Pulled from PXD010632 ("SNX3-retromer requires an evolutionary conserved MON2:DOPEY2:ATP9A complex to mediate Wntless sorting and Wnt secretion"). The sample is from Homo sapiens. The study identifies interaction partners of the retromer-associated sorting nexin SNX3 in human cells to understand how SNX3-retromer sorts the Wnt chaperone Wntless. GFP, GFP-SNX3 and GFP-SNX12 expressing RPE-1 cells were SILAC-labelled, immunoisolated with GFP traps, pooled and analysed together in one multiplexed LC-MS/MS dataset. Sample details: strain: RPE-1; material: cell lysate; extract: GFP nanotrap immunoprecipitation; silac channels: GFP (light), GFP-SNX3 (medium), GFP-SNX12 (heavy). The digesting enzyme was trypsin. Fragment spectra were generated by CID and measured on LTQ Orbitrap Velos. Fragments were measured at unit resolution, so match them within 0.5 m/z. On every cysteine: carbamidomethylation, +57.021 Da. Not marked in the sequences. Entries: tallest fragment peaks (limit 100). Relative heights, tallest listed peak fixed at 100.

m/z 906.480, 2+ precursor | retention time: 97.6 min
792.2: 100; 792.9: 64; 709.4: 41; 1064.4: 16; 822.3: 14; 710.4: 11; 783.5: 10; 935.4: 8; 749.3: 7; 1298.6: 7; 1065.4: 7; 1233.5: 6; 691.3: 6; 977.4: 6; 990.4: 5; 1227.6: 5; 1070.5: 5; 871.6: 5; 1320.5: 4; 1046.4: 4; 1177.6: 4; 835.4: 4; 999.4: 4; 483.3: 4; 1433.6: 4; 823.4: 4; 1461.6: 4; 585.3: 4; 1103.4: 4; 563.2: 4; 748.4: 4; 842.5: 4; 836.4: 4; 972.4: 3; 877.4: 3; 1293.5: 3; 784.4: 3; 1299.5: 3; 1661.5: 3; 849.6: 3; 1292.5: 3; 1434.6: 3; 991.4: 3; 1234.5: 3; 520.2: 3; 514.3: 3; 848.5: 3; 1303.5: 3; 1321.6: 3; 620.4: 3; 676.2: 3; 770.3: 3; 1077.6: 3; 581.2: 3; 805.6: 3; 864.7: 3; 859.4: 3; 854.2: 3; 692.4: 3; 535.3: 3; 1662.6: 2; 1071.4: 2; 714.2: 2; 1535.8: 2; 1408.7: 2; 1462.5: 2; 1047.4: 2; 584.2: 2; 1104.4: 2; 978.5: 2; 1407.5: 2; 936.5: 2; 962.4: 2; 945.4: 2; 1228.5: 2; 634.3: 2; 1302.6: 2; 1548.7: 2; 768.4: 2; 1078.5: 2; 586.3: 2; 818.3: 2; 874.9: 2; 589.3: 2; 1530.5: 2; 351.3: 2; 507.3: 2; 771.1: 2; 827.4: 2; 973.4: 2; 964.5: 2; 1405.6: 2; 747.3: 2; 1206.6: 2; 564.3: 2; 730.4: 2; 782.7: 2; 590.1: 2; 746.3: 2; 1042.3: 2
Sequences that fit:
#1 IDTR(+6)NELESYAYSLK(+4) (0.99)
Modifications: a heavy SILAC label on R4 and a SILAC label on K15 | Formula: C73[13C]6H120[2H]4N20O28 | Monoisotopic mass: 1810.9346 Da | Bonds covered: 10 of 14 | Protein: Endoplasmic reticulum chaperone BiP (HSPA5, P11021) | Species: Homo sapiens | Measured neutral mass: 1810.945 Da | Order not shown by the fragments: I1-D2, T3-N5, L14-K15
Peak labels:
y(3)	351.3
y(4)	514.3
y(5)	585.3
b(5)-NH3	589.3
y(6)	748.4
y(13)-H2O 2+	783.5
y(13) 2+	792.2
y(7)-NH3	818.3
b(14)-H2O 2+	822.3
y(7)	835.4
b(7)	848.5
b(8)	977.4
b(8) iso1	978.5
b(9)-H2O	1046.4
b(9)-H2O iso1	1047.4
b(9)	1064.4
b(9) iso1	1065.4
y(9)	1077.6
y(9) iso1	1078.5
y(10)	1206.6
b(10)	1227.6
b(10) iso1	1228.5
b(11)	1298.6
b(11) iso1	1299.5
y(11)-H2O	1302.6
y(11)-NH3	1303.5
a(12)	1433.6
b(12)	1461.6
b(12) iso1	1462.5
b(13)	1548.7